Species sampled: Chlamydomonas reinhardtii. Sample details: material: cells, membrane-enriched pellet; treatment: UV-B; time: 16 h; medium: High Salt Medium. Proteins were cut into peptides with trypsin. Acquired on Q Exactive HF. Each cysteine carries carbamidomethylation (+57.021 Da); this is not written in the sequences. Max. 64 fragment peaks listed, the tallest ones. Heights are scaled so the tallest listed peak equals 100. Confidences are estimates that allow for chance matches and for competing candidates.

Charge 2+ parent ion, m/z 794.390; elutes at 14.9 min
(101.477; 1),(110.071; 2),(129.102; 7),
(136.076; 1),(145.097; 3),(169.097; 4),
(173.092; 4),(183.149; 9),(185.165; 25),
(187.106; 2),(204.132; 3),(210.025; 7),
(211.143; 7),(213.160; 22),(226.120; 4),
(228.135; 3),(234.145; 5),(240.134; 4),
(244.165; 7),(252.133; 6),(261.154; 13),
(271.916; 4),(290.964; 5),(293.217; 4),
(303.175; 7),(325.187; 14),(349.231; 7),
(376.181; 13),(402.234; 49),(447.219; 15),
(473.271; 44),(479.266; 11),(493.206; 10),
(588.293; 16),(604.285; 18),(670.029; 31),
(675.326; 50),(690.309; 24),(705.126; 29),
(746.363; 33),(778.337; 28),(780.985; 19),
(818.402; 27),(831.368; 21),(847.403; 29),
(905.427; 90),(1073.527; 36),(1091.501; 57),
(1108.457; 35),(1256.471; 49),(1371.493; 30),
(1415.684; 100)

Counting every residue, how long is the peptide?
15 residues in total.

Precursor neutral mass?
1586.765 Da, where the mass equals 2 times (m/z − 1.00728).

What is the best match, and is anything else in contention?
- ATPLNWSKDQAN(deam)GGK, 99%

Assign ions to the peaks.
129.10  y1-H2O
145.10  a2
173.09  b2
187.11  y2-NH3
204.13  y2
252.13  b3-H2O
261.15  y3
325.19  int PLN
376.18  y4
447.22  y5
479.27  b5-H2O
690.31  y7
818.40  y8
905.43  y9
1091.50  y10
1415.68  y13

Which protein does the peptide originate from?
Pherophorin-C2 protein (Q3HTK5), residues 796 to 810 (not unique: other genes encoding it, 1).

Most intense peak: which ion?
Peak at m/z 1415.684, assigned y13: the last 13 residues (PLNWSKDQANGGK), charge 1+.

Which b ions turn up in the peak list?
b2.